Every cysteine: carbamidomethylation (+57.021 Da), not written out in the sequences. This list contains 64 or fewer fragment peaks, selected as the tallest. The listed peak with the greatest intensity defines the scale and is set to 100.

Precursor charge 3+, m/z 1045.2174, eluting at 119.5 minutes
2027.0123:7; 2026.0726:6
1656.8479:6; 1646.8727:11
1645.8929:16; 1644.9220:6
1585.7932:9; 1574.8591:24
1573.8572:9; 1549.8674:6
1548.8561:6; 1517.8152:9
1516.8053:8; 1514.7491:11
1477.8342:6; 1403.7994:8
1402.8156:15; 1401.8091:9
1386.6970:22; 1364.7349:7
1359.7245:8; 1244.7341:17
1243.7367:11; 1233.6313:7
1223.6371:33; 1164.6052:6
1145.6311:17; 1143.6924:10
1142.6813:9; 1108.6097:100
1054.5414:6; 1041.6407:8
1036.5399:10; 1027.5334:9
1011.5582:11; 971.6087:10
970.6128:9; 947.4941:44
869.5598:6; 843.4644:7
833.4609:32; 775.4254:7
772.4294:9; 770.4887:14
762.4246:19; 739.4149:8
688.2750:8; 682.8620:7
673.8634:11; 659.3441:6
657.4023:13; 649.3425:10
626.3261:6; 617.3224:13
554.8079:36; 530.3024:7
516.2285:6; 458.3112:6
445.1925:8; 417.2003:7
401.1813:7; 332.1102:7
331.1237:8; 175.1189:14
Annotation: 175.1189 [y1] | 530.3024 [y4] | 659.3441 [y5] | 772.4294 [y6] | 843.4644 [y7] | 1011.5582 [y9] | 1108.6097 [y10] | 554.8079 [y10^2+] | 1223.6371 [y11] | 1386.6970 [y12] | 1514.7491 [y13] | 1585.7932 [y14] | 1656.8479 [y15] | 649.3425 [b7] | 762.4246 [b8] | 833.4609 [b9] | 1164.6052 [b12] | 626.3261 [b13^2+] | 1364.7349 [b14] | 682.8620 [b14^2+] | 1477.8342 [b15] | 739.4149 [b15^2+] | 1548.8561 [b16] | 1233.6313 [b13-H2O] | 617.3224 [b13-H2O^2+] | 673.8634 [b14-H2O^2+] | 947.4941 [b19-NH3^2+] | 1549.8674 [b16 iso1]
Matches: {"GLGHNAVIAPYASLLAAQYDPPAALENLQR": 0.99}
Mods: none; Elemental formula: C141H221N39O42; Calculated monoisotopic mass: 3132.6356 Da; Error: -1.7 ppm
Another precursor seems to contribute: TNDIAGDGTTTATVLAQAIVR, charge 2, m/z 1044.55; its peaks: 331.1237 [b3] | 458.3112 [y4] | 657.4023 [y6] | 770.4887 [y7] | 869.5598 [y8] | 1041.6407 [y10] | 1142.6813 [y11] | 1243.7367 [y12] | 1401.8091 [y14] | 1573.8572 [y16]

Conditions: The protease here was trypsin. The mass spectrometer used was Orbitrap Exploris 480, with HCD as the fragmentation method.